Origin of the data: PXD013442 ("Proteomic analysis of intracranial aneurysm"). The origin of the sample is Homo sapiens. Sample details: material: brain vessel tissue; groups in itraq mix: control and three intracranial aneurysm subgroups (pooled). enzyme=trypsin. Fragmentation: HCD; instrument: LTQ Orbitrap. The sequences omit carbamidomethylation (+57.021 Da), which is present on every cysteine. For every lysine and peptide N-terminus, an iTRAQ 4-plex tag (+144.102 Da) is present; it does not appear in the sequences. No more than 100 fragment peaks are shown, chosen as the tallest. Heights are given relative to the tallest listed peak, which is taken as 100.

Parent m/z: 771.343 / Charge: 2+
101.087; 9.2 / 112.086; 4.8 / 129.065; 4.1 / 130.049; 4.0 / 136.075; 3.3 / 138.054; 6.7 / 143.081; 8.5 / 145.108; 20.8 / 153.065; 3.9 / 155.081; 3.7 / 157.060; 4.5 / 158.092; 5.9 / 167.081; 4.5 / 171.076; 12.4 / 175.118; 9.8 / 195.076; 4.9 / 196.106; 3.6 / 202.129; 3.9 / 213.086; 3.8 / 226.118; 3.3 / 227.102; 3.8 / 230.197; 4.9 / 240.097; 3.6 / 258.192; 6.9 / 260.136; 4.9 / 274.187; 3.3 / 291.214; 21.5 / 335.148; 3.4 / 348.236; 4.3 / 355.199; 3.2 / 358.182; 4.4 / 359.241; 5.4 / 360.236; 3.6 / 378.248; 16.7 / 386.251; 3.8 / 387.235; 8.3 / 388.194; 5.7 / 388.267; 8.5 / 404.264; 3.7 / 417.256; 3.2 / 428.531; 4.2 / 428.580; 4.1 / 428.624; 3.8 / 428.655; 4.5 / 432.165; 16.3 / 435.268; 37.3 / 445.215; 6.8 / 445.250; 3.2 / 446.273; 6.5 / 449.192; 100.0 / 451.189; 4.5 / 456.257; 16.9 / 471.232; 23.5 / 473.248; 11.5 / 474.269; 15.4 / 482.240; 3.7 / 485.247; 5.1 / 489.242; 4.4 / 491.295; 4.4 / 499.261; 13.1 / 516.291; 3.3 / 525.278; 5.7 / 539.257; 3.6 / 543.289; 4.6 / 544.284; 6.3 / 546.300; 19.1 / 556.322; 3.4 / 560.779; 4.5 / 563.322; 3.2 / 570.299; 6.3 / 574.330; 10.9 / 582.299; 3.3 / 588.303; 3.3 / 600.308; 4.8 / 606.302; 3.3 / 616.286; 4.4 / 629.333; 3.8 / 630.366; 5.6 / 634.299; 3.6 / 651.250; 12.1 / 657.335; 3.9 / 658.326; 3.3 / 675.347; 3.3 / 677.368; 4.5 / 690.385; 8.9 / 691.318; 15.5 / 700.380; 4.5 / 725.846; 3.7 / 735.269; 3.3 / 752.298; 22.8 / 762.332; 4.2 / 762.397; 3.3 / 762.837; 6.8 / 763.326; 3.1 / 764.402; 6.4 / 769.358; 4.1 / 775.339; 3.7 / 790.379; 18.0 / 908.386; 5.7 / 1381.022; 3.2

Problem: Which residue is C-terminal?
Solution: Arginine (R)

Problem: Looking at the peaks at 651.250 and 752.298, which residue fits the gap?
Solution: Here the gap is 101.048, a match for threonine (T) with its residue mass of 101.048.

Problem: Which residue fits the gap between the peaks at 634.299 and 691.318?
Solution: A residue mass of 57.021, that of glycine (G), matches the observed gap of 57.019.

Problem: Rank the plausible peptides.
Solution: LESCGVTSDNCR (firm, 99%)

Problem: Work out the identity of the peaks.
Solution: R-17 immonium 112.086, cleaved tag 145.108, y_1-17 158.092, y_1 175.118, a_1 230.197, b_1 258.192, y_2 335.148, a_2 359.241, b_2 387.235, y_3-17 432.165, a_3 446.273, y_3 449.192, b_3-18 456.257, b_3 474.269, a_4 606.302, b_4-18 616.286, b_4 634.299, y_5 651.250, b_5 691.318, y_6-17 735.269, y_6 752.298, precursor-18^2 762.332, precursor-18^2 iso1 762.837, b_6 790.379, y_8 908.386

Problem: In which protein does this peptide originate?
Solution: Ribonuclease inhibitor (RNH1, P13489), residues 206 to 217.

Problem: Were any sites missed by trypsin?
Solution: No site was missed.